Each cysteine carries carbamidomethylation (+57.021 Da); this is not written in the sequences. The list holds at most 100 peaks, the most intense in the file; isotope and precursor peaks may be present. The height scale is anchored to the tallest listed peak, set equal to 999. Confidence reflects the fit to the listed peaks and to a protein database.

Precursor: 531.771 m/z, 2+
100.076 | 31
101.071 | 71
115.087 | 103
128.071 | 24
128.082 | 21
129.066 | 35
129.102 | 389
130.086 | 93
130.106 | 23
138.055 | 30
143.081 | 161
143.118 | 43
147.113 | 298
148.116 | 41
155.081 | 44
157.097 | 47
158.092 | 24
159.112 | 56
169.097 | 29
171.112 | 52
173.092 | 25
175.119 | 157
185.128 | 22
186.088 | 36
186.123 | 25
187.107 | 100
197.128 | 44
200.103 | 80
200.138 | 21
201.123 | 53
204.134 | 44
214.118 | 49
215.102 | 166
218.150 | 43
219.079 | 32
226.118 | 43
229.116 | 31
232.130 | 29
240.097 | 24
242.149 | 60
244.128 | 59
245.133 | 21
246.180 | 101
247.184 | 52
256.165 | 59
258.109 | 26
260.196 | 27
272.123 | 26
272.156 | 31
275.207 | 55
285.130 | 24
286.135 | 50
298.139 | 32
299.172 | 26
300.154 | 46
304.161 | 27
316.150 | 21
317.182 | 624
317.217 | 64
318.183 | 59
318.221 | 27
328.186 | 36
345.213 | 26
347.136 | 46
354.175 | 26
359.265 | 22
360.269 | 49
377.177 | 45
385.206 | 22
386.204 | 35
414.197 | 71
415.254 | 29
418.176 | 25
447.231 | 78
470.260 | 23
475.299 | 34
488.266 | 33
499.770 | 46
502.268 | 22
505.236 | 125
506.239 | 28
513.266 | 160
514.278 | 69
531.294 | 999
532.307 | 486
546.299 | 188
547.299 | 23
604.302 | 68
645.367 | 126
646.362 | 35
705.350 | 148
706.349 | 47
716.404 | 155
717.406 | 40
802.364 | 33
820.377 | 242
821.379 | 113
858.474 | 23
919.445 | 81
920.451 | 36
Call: AGAM(+15.99)AVVTNGR
How sure: 0.99
Formula: C42H75N15O15S
Peak labels:
101.07: a2
129.07: b2
158.09: y1-NH3
175.12: y1
200.10: b3
347.14: b4
354.18: b5-CH4SO
418.18: b5
447.23: y4
499.77: precursor-CH4SO++
546.30: y5
547.30: y5 13C
645.37: y6
716.40: y7
717.41: y7 13C

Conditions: The sample originates from Marchantia polymorpha. Conditions of this sample: run type: fraction series; material: thallus with rhizoids; pooled conditions: Tak-1, Tak-2, Mpfer-1, Mpmri-1; extract: strong cation exchange fractionation; fraction: SCX fraction 5. Proteins were cut into peptides with trypsin. The instrument was Q Exactive Plus, and the fragmentation method was HCD.